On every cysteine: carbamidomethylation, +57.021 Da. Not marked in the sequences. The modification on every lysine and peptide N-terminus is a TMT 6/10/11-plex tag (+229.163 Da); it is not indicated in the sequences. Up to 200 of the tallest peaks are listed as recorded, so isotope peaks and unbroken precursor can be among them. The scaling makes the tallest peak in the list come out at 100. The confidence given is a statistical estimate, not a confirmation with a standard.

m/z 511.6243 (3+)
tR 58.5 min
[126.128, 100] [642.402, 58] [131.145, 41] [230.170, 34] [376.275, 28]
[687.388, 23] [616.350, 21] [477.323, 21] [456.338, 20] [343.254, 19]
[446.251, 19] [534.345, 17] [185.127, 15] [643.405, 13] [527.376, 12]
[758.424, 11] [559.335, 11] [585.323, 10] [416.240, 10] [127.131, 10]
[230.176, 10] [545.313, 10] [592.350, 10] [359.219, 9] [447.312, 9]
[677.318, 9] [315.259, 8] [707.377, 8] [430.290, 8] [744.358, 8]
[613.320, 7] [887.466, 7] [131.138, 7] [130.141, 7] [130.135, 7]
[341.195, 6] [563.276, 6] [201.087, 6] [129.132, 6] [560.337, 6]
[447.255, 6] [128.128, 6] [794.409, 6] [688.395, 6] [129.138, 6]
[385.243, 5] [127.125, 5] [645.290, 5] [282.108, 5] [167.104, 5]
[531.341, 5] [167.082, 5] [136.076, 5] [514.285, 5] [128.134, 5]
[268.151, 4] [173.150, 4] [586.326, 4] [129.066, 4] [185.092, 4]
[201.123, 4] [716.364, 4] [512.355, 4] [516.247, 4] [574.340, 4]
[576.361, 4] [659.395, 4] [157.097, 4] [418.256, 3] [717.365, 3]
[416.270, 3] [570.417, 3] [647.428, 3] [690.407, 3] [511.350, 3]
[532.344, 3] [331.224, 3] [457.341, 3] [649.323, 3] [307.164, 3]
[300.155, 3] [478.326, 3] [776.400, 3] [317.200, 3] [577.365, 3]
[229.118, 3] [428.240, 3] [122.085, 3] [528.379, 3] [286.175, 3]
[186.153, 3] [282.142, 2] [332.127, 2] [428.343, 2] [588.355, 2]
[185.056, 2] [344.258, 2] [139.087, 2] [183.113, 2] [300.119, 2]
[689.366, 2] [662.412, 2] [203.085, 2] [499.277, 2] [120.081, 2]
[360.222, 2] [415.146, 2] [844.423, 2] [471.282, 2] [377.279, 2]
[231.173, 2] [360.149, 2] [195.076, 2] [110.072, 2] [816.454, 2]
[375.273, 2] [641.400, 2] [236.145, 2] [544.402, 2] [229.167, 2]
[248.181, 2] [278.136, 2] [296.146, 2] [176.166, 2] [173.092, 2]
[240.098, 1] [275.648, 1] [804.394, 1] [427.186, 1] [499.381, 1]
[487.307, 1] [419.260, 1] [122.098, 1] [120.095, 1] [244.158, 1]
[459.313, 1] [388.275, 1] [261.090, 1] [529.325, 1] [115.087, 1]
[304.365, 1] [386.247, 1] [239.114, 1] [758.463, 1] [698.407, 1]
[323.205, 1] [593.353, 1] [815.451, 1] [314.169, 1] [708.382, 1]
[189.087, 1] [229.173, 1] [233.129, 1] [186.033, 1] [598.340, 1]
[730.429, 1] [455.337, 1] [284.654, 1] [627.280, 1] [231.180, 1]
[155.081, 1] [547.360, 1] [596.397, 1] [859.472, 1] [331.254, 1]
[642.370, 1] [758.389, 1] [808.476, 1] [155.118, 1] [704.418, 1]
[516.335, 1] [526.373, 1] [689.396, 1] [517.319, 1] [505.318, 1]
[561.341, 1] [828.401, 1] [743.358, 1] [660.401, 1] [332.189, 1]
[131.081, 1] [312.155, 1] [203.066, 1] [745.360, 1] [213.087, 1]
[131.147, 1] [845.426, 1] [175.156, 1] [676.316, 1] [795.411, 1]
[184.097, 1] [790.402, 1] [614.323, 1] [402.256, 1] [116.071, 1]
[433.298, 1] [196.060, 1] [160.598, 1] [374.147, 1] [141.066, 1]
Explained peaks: {"126.128": "reporter", "127.125": "reporter", "127.131": "reporter", "128.128": "reporter", "128.134": "reporter", "129.132": "reporter", "129.138": "reporter", "130.135": "reporter", "130.141": "reporter", "131.138": "reporter", "131.145": "reporter", "131.147": "reporter", "230.170": "tag ion", "231.173": "tag ion 13C", "282.108": "int DPS-H2O", "300.119": "int DPS", "300.155": "int LAD", "315.259": "a1", "343.254": "b1", "344.258": "b1 13C", "376.275": "y1", "377.279": "y1 13C", "415.146": "int DPSD", "428.343": "a2", "456.338": "b2", "457.341": "b2 13C", "459.313": "y2-H2O", "477.323": "y2", "478.326": "y2 13C", "499.381": "a3", "527.376": "b3", "528.379": "b3 13C", "574.340": "y3-H2O", "592.350": "y3", "593.353": "y3 13C", "642.402": "b4", "643.405": "b4 13C", "689.366": "y4-H2O", "707.377": "y4", "708.382": "y4 13C", "776.400": "y5-H2O", "794.409": "y5", "795.411": "y5 13C", "808.476": "b6-H2O"}
Candidate: ILADPSDDTK
Confidence: 0.99
Elemental formula: C61[13C]8H115N13[15N]2O23 | Error: +0.7 ppm | Protein's organism: Homo sapiens
Another precursor seems to contribute: SVEAAAELSAK [z=3] - b2 416.270, y2 447.312, y3 534.345, b3 545.313, b4 616.350, y4 647.428, b5 687.388, b6 758.424, b7 887.466

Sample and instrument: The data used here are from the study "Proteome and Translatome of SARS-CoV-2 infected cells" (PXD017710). Species sampled: Homo sapiens. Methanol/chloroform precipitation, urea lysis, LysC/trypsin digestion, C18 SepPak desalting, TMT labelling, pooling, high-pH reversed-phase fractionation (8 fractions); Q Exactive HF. Conditions of this sample: run type: fraction series; material: cells; fraction: 3. The peptides come from proteins digested with trypsin. Instrument: Q Exactive HF, HCD.